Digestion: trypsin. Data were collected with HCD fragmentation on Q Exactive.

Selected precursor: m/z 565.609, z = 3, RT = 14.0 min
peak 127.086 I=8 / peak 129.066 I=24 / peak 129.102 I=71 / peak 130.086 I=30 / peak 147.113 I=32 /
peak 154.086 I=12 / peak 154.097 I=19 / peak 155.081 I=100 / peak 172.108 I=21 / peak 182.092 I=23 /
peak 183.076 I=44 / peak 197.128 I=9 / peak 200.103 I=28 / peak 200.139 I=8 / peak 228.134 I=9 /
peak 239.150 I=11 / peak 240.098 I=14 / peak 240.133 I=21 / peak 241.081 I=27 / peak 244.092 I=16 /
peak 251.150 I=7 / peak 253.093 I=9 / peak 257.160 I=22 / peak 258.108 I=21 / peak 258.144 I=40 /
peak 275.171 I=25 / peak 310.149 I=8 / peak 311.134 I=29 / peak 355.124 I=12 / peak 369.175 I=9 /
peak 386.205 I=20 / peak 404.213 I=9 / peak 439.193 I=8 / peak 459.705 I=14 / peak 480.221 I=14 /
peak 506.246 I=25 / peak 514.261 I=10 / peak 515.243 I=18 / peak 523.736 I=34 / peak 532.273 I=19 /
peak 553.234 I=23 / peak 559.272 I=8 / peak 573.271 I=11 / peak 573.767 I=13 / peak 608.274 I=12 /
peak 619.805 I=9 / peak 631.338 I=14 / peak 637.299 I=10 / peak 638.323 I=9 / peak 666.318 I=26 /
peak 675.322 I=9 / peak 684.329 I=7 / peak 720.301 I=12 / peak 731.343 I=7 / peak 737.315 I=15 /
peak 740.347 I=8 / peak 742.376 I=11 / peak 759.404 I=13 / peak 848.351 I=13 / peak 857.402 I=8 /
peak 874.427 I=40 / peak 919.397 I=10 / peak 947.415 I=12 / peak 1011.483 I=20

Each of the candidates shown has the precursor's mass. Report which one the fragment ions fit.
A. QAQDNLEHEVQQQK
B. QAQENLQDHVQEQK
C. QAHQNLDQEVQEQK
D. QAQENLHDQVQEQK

Answer: D
Matched b and y ions per candidate: 5 for A, 10 for B, 6 for C and 12 for D.

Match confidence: 99%
Peaks accounted for:
129.102	y1-18
130.086	y1-17
147.113	y1
172.108	a2
182.092	b2-18
183.076	b2-17
200.103	b2
200.139	NL-28 internal
228.134	NL internal
240.098	QE-18 internal
244.092	EN internal
251.150	LH internal
253.093	HD internal
257.160	y2-18
258.108	QE internal
258.144	y2-17
275.171	y2
310.149	b3-18
311.134	b3-17
386.205	y3-18
404.213	y3
439.193	b4-18
459.705	b8-18^2
480.221	NLHD internal
506.246	y8^2
514.261	y4-18
515.243	y4-17
523.736	b9-18^2
532.273	y4
553.234	b5-18
573.271	b10-18^2
573.767	b10-17^2
619.805	y10^2
631.338	y5
637.299	b11-18^2
666.318	b6-18
675.322	y11-18^2
684.329	b6
742.376	y6-17
759.404	y6
857.402	y7-17
874.427	y7
919.397	b8-17
1011.483	y8